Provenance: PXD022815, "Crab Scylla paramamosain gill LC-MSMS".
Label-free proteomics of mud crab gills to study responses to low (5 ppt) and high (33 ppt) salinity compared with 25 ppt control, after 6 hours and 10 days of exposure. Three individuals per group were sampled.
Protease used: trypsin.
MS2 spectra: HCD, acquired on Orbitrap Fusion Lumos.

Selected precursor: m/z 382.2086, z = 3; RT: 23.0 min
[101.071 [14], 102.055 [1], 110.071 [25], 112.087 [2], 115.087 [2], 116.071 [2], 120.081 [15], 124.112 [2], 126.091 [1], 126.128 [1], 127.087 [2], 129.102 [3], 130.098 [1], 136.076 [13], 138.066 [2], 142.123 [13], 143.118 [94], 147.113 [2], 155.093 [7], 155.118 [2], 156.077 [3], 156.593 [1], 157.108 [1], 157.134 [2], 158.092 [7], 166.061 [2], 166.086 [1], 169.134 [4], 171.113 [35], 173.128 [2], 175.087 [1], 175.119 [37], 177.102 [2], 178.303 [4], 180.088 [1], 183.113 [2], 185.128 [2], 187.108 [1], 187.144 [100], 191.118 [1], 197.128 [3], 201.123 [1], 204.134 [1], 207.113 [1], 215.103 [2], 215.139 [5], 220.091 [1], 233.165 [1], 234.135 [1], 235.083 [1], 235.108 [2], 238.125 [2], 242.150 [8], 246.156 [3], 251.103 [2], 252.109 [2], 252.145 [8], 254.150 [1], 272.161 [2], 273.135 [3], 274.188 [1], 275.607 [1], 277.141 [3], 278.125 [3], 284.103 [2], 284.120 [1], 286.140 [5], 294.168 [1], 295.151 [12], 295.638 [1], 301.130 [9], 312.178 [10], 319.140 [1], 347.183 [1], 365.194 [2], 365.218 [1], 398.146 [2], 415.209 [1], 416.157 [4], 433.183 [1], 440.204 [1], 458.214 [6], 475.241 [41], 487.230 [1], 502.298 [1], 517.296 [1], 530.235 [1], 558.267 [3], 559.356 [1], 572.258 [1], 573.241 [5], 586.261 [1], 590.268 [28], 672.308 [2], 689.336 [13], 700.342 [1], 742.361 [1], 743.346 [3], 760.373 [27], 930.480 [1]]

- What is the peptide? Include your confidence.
  TIGIAVDYHR 99%

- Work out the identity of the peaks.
  110.07 immonium H, 112.09 immonium R-NH3, 136.08 immonium Y, 143.12 int(IG-CO), 156.59 y2^2, 157.11 y1-H2O, 157.13 int(IA-CO), 158.09 y1-NH3, 171.11 int(IG), 175.12 y1, 185.13 int(IA), 187.11 int(VD-CO), 187.14 a2, 197.13 b2-H2O, 215.10 int(VD), 215.14 b2, 238.13 y3^2, 242.15 int(GIA), 254.15 b3-H2O, 272.16 b3, 273.14 int(YH-CO), 286.14 int(AVD), 294.17 y2-H2O, 295.15 y2-NH3, 295.64 y4^2, 301.13 int(YH), 312.18 y2, 416.16 int(DYH), 458.21 y3-NH3, 475.24 y3, 572.26 y4-H2O, 573.24 y4-NH3, 590.27 y4, 672.31 y5-NH3, 689.34 y5, 742.36 y6-H2O, 743.35 y6-NH3, 760.37 y6, 930.48 y8

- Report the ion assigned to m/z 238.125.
  Assignment for m/z 238.125: y3^2, i.e. the last 3 residues (YHR), charge 2+.

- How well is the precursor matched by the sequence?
  Theoretical m/z = 382.2085, thus error = +0.3 ppm.